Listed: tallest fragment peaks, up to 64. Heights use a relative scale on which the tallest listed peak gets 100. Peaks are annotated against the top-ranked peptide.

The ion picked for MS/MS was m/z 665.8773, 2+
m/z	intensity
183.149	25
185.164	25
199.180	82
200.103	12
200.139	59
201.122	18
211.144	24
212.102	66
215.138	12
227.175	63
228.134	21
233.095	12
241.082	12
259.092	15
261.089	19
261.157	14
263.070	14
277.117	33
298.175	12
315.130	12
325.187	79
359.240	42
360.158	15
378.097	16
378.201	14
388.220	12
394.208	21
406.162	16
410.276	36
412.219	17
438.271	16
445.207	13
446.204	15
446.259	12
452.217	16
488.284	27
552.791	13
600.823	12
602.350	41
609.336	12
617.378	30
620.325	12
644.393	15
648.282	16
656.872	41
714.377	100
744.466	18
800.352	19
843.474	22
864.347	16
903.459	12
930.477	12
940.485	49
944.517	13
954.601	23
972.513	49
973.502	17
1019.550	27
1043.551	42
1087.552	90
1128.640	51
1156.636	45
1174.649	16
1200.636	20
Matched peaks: [(714.377, "y6"), (1087.552, "y9-NH3"), (199.180, "a2"), (227.175, "b2"), (1128.640, "a10"), (940.485, "y8-NH3"), (972.513, "b8"), (1156.636, "b10"), (1043.551, "b9"), (359.240, "y3"), (656.872, "p-H2O^2"), (617.378, "b5"), (488.284, "y4"), (843.474, "b7"), (1200.636, "y10-NH3"), (259.092, "int. EE"), (944.517, "a8"), (552.791, "y9^2"), (609.336, "y10^2"), (241.082, "int. EE-H2O"), (600.823, "y10-NH3^2")]
Best match: ILFSRPEEALR (near certain, 99%)
Modifications: none; Molecular formula: C60H99N17O17; Precursor mass error: -0.3 ppm; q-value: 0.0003; Source protein: Thioredoxin (CT1215, Q8KD40); Cleavage: one end was not made by the enzyme; Order taken from the database: F3-R5, P6-E7

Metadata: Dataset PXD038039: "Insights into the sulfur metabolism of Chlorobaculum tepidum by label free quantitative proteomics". The specimen is from Chlorobaculum tepidum TLS. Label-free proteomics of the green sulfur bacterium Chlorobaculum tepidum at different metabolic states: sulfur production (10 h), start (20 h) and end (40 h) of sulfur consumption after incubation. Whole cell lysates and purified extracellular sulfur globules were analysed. Sample conditions: material: whole cell lysate; time: 20 hours post incubation. The digest was prepared with trypsin. The data were collected using HCD fragmentation.